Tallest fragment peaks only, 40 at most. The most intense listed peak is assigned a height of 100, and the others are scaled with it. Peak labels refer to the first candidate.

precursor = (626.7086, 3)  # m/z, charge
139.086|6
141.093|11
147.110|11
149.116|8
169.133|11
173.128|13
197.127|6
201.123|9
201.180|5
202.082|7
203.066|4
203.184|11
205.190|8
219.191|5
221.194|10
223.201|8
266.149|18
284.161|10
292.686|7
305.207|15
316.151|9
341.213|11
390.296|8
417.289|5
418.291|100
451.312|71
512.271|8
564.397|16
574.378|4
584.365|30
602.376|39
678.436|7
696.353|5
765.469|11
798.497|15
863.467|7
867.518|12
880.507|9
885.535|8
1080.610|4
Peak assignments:
y1 +K(+304.21)	451.312
y2 +I	564.397
y3 +N	678.436
y4 +S	765.469
y5 +N(+0.98)	880.507
y7 +SL	1080.610
b1 +(+304.21)-L	418.291
b3 +PS	602.376
b5 +PV	798.497
b6 +S	885.535
y5-NH3	863.467
b3-H2O	584.365
b6-H2O	867.518
a1	390.296
a3	574.378
PV-CO internal	169.133
SL-CO internal	173.128
PV internal	197.127
SL internal	201.123
SN internal	202.082
N(+0.98)S internal	203.066
Possible sequences: {"(+304.21)-LPSPVSLN(+0.98)SNIK(+304.21)": "95%"}
Precursor error: -2.3 ppm
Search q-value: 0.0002
Measured neutral mass: 1877.104 Da
Residues whose order the peaks leave open: P2-S3, P4-V5

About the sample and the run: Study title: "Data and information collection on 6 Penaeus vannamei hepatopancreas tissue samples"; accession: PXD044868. Sample origin: Penaeus vannamei. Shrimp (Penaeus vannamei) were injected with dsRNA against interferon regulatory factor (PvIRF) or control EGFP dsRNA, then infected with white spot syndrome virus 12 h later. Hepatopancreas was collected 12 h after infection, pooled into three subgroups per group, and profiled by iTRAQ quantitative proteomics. The sample: material: hepatopancreas; treatment: white spot syndrome virus infection; time: 12 h post infection. Proteins were digested with trypsin. Acquisition instrument: Q Exactive HF.